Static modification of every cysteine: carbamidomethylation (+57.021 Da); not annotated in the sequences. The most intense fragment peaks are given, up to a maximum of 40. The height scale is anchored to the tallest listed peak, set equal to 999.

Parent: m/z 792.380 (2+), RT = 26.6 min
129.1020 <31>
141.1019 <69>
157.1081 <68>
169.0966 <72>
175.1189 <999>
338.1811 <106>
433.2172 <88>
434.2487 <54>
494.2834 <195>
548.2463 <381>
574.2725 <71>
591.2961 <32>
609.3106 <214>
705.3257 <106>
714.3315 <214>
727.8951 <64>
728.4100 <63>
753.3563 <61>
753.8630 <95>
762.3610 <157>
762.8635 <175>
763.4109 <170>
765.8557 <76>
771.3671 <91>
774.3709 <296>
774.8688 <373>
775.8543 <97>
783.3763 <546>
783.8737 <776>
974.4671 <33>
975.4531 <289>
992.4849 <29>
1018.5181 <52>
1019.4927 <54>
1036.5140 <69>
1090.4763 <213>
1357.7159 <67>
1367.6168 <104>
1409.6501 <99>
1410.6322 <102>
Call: RFEDLAQDDYRR
Confidence: near certain, 99%
Not ruled out: none found
Modifications: none
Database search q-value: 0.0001
From protein: Oxidoreductase, aldo/keto reductase family (MXAN_0303, Q1DFJ0)
Organism: Myxococcus xanthus
Precursor neutral mass: 1582.745 Da
Annotated peaks: 157.1081 y1-H2O, 175.1189 y1, 433.2172 b3, 494.2834 y3, 548.2463 b4, 591.2961 y4-H2O, 609.3106 y4, 705.3257 b11^2, 714.3315 y11^2, 783.3763 prec-H2O^2, 783.8737 prec-NH3^2, 975.4531 b8, 1019.4927 y8-NH3, 1036.5140 y8, 1090.4763 b9, 1409.6501 b11, 1410.6322 y11-NH3

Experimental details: Organism of origin: Myxococcus xanthus DK 1622. Sample conditions: strain: DK1622 derivative. Digestion enzyme: trypsin. Acquired on Q Exactive.